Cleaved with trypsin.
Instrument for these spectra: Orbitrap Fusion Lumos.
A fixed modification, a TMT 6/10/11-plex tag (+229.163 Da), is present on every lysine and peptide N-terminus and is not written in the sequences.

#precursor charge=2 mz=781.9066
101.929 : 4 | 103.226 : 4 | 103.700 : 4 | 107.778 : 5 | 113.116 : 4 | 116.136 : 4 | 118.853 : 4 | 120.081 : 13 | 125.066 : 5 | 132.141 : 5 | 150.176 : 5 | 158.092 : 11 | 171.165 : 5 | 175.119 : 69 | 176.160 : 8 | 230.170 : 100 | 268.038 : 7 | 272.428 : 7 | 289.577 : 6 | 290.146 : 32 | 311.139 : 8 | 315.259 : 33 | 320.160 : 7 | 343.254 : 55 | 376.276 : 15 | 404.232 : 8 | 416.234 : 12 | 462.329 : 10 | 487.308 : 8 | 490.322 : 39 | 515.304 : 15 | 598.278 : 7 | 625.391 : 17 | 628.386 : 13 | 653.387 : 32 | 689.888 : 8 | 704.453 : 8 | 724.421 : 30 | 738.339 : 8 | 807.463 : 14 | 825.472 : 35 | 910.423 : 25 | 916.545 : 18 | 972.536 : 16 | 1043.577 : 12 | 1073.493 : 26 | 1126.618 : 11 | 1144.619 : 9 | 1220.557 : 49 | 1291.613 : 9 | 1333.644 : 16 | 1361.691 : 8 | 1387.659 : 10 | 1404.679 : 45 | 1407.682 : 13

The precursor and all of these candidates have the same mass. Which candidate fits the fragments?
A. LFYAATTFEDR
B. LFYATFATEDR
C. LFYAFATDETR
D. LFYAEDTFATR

B, namely LFYATFATEDR.

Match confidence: very high
Matched peaks: Imm-F = 120.081, y1-NH3 = 158.092, y1 = 175.119, tag ion = 230.170, y2 = 290.146, FY internal = 311.139, a1 = 315.259, ATF internal = 320.160, b1 = 343.254, a2 = 462.329, b2 = 490.322, a3 = 625.391, b3 = 653.387, b4 = 724.421, y6 = 738.339, b5-H2O = 807.463, b5 = 825.472, y8 = 910.423, b6 = 972.536, b7 = 1043.577, y9 = 1073.493, b8-H2O = 1126.618, b8 = 1144.619, y10 = 1220.557